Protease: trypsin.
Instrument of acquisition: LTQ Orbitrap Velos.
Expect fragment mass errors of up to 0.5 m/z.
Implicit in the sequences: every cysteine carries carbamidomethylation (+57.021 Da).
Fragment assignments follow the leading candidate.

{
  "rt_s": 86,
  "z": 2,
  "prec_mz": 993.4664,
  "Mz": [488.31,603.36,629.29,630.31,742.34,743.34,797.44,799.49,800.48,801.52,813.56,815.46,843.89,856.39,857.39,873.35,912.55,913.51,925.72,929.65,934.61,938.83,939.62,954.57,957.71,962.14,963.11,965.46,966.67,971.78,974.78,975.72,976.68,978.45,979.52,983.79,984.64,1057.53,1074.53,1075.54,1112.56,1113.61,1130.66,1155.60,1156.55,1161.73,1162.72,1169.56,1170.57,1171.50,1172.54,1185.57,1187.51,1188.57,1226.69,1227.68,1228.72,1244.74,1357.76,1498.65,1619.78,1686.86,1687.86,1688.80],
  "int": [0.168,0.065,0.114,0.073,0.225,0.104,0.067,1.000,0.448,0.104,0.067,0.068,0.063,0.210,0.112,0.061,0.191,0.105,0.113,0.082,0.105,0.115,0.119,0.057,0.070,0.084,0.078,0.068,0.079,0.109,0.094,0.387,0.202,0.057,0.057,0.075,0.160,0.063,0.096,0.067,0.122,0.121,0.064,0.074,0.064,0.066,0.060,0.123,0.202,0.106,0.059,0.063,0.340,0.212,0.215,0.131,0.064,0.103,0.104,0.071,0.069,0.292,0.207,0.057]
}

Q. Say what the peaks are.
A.
488.31  y4
603.36  y5
629.29  b5
742.34  b6
743.34  b6 13C
799.49  y7
800.48  y7 13C
856.39  b7
857.39  b7 13C
912.55  y8
913.51  y8 13C
984.64  precursor-H2O++
1057.53  b8-NH3
1074.53  b8
1075.54  b8 13C
1112.56  y9-H2O
1130.66  y9
1169.56  b9-H2O
1170.57  b9-NH3
1171.50  b9-NH3 13C
1187.51  b9
1188.57  b9 13C
1226.69  y10-H2O
1244.74  y10
1357.76  y11
1498.65  b12
1619.78  y13

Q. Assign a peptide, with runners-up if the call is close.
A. HNDFDLNW[Dioxidation]IPVDAIER 90%

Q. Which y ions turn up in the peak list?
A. y4, y5, y7, y8, y9, y10, y11 and y13.

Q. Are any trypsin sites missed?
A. No.